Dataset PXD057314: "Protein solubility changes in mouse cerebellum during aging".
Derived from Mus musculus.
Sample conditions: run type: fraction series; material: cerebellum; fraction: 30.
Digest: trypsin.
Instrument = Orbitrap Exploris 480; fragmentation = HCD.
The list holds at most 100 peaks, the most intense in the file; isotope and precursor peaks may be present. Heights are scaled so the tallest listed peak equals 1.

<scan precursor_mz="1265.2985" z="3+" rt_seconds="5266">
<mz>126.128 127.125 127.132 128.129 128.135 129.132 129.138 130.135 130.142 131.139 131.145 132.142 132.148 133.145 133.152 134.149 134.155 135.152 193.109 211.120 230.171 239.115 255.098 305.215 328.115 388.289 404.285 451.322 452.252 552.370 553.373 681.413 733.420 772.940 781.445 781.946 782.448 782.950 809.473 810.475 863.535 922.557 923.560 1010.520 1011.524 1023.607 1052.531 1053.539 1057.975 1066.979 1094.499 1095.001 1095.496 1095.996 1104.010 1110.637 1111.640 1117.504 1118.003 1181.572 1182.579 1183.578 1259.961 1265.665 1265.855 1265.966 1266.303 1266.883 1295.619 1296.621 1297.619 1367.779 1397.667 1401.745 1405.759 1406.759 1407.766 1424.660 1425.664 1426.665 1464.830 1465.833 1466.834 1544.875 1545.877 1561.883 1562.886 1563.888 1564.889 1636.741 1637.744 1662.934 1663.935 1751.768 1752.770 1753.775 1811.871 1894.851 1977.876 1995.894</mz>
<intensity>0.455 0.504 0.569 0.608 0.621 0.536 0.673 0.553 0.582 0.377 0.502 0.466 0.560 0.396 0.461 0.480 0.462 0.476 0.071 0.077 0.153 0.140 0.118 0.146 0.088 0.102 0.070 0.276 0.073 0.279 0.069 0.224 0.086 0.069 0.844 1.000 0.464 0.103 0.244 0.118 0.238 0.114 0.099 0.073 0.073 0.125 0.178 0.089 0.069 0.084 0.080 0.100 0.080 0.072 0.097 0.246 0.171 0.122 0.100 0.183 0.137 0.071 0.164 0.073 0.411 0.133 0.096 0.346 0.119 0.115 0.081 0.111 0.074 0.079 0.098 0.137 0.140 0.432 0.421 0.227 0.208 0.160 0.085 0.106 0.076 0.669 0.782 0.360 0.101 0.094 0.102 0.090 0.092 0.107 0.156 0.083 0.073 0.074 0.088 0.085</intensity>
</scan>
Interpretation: (ac)-TEMSEK(tmtpro)ENEPDDAATHTPPGTVSTLQETK(tmtpro), secure
Share of listed intensity explained: 83%
Backbone bonds with an ion: 17 of 28
Source protein: SH3 and cysteine-rich domain-containing protein 2 (Stac2, Q8R1B0)
Position in protein: 2-30
Organism: Mus musculus
Order not shown by the fragments: T1-K6, P10-D11, A13-H16, G20-V22
Fragment assignments: y12++ isotope = 781.946, y12++ = 781.445, y12+ isotope = 1562.886, reporter = 129.138, y12+ = 1561.883, reporter = 128.135, reporter = 128.129, reporter = 130.142, reporter = 127.132, reporter = 132.148, reporter = 130.135, reporter = 129.132, reporter = 127.125, reporter = 131.145, reporter = 134.149, reporter = 135.152, reporter = 132.142, y12++ 2nd isotope = 782.448, reporter = 134.155, reporter = 133.152, reporter = 126.128, b9+ = 1424.660, b9+ isotope = 1425.664, reporter = 133.145, reporter = 131.139, y12+ 2nd isotope = 1563.888, y2+ = 552.370, y1+ = 451.322, y7+ = 1110.637, y4+ = 809.473, b9+ 2nd isotope = 1426.665, y3+ = 681.413, y11+ = 1464.830, b7+ = 1181.572, b6+ = 1052.531, y7+ isotope = 1111.640, y11+ isotope = 1465.833, b12+ isotope = 1752.770, whole tag = 305.215, int. TH = 239.115, b7+ isotope = 1182.579, y6+ = 1023.607, b8+ = 1295.619, b2-H2O+ = 255.098, y4+ isotope = 810.475, b8+ isotope = 1296.621, y5+ = 922.557, y10+ = 1367.779, b12+ = 1751.768, y12++ 3rd isotope = 782.950, b11+ isotope = 1637.744, y12+ 3rd isotope = 1564.889, y5+ isotope = 923.560, b11+ = 1636.741, y13+ isotope = 1663.935, y13+ = 1662.934, b6+ isotope = 1053.539, b15-NH3+ = 1977.876, int. PDD = 328.115, y11+ 2nd isotope = 1466.834, b12+ 2nd isotope = 1753.775, b8+ 2nd isotope = 1297.619, int. TH-CO = 211.120, int. PPGTV = 452.252, b7+ 2nd isotope = 1183.578, y2+ isotope = 553.373